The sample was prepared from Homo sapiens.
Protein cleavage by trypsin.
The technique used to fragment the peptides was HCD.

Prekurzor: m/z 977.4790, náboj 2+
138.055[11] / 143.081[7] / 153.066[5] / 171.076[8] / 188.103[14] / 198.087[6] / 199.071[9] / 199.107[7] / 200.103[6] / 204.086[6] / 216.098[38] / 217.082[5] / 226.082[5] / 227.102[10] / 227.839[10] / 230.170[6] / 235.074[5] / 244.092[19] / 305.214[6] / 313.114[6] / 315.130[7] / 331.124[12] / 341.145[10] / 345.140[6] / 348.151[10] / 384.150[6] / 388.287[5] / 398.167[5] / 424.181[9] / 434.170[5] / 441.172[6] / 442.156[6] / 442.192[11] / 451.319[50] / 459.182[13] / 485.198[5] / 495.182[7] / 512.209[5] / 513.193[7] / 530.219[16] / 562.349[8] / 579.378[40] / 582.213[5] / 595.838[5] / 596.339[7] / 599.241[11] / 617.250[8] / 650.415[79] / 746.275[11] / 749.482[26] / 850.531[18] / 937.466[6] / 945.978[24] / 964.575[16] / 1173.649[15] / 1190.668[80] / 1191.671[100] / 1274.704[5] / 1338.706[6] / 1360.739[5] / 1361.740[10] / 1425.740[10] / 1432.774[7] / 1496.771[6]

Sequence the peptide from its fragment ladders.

A neutral mass of 1952.943 Da follows from the precursor at m/z 977.4790 with charge 2+.

With water plus a proton (19.018) as the starting point, the y ladder from the C-terminus reads:
y1 451.319: +432.301 = K(+304.21)
y2 579.378: +128.059 = Q
y3 650.415: +71.037 = A
y4 749.482: +99.067 = V
y5 850.531: +101.049 = T
y6 964.575: +114.044 = N
y8 1190.668: +226.093 = possibly E + P
Taking the last y ion from MH+ leaves 763.28 = unidentified residues

Reading the b ions from the N-terminus, with a proton (1.007) as the start:
b2 216.098: +215.091 = possibly N + T, or Q + S
b3 331.124: +115.026 = D
b4 459.182: +128.058 = Q
b5 530.219: +71.037 = A
b6 617.250: +87.031 = S

From b 617.250, y 1190.668 and the neutral mass: 147.04 = M(+15.99)

Result: [215.091 Da]DQASM[Oxidation][226.093 Da]NTVAQK[TMTpro], incomplete where a mass is shown.

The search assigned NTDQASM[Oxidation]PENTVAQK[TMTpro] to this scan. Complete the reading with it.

- NT: calculated 215.091, observed 215.091
- PE: calculated 226.095, observed 226.093
Its calculated mass is 1952.943 Da, and the precursor gives 1952.943.

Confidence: almost certain, 99%
Annotated peaks: a2 at 188.103, b2-H2O at 198.087, b2-NH3 at 199.071, int. PE-CO at 199.107, int. QA at 200.103, b2 at 216.098, int. TD at 217.082, int. PE at 227.102, int. SM[Oxidation] at 235.074, int. DQ at 244.092, tag ion at 305.214, b3-H2O at 313.114, int. DQA at 315.130, b3 at 331.124, int. PEN at 341.145, int. TDQ at 345.140, int. QASM[Oxidation] at 434.170, b4-H2O at 441.172, b4-NH3 at 442.156, int. PENT at 442.192, y1 at 451.319, b4 at 459.182, b5-H2O at 512.209, b5-NH3 at 513.193, b5 at 530.219, y2-NH3 at 562.349, y2 at 579.378, y8++ at 595.838, b6-H2O at 599.241, b6 at 617.250, y3 at 650.415, b7-H2O at 746.275, y4 at 749.482, y5 at 850.531, y6 at 964.575, y8-NH3 at 1173.649, y8 at 1190.668, y8 isotope at 1191.671, y10-CH4SO at 1360.739